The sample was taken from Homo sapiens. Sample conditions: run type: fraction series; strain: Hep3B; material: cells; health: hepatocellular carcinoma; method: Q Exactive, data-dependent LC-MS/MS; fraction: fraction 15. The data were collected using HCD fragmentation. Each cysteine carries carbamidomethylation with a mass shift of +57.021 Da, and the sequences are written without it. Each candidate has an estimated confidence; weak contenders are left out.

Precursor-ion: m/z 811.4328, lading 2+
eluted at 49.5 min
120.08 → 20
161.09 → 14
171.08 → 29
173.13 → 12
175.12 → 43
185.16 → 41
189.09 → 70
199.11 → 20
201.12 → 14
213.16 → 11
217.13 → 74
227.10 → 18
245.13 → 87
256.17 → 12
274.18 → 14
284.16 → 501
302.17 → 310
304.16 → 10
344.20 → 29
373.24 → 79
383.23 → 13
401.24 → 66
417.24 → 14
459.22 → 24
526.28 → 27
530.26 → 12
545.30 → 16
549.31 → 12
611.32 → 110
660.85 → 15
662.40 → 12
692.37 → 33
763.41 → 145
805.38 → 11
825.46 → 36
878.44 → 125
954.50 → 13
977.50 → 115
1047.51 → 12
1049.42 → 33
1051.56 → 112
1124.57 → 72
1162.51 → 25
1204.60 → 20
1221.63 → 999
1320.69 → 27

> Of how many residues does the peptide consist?
Number of residues: 14.

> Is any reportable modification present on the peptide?
No.

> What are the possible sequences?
{"TSLVPFVDAFQLER": "99%"}

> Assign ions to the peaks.
120.08 [F immonium], 161.09 [a2], 171.08 [b2-H2O], 173.13 [SL-CO internal], 175.12 [y1], 185.16 [LV-CO internal], 189.09 [b2], 201.12 [SL internal], 213.16 [LV internal], 217.13 [PF-CO internal], 245.13 [PF internal], 274.18 [a3], 284.16 [b3-H2O], 302.17 [b3], 304.16 [y2], 344.20 [VPF internal], 373.24 [a4], 383.23 [b4-H2O], 401.24 [b4], 417.24 [y3], 459.22 [PFVD internal], 530.26 [PFVDA internal], 545.30 [y4], 611.32 [y10++], 660.85 [y11++], 692.37 [y5], 763.41 [y6], 878.44 [y7], 977.50 [y8], 1124.57 [y9], 1204.60 [y10-NH3], 1221.63 [y10], 1320.69 [y11]

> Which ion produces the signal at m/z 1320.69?
Ion y11 is the peak at m/z 1320.69: the last 11 residues (VPFVDAFQLER), charge 1+.

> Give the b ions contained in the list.
b2, b3 and b4.

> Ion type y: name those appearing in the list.
y1, y2, y3, y4, y5, y6, y7, y8, y9, y10 and y11.